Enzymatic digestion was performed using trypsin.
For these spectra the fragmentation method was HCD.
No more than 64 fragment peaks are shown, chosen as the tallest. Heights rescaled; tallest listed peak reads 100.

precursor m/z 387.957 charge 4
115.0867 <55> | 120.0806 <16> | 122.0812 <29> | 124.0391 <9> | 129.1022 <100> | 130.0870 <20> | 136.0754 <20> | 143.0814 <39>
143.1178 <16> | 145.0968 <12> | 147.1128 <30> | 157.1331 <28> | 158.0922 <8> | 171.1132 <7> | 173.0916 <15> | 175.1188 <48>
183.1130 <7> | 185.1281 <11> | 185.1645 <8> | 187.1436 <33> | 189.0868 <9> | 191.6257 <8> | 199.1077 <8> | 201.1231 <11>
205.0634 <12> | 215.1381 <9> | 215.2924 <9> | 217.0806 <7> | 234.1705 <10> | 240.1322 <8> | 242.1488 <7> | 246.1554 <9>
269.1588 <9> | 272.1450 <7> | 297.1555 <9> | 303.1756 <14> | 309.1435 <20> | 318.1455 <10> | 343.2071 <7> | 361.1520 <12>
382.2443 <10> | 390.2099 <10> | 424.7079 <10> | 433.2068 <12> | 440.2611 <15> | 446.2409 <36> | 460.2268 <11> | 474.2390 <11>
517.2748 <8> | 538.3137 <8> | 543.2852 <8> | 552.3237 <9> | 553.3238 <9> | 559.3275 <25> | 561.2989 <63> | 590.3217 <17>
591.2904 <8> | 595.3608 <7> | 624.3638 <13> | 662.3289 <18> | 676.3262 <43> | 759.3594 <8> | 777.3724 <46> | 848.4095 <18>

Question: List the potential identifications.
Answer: LKGM[Oxidation]LAAATDEREK (99%)

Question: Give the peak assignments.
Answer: 129.1022 is y1-H2O; 130.0870 is y1-NH3; 147.1128 is y1; 272.1450 is y4-H2O++; 318.1455 is int GM[Oxidation]L; 382.2443 is b4-CH4SO; 424.7079 is y7++; 446.2409 is b4; 460.2268 is y8++; 543.2852 is y4-H2O; 559.3275 is b5; 561.2989 is y4; 676.3262 is y5; 759.3594 is y6-H2O; 777.3724 is y6; 848.4095 is y7

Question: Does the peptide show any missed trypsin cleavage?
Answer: Missed sites: 2, after K2 and R12.

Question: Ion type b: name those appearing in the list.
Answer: b4 and b5.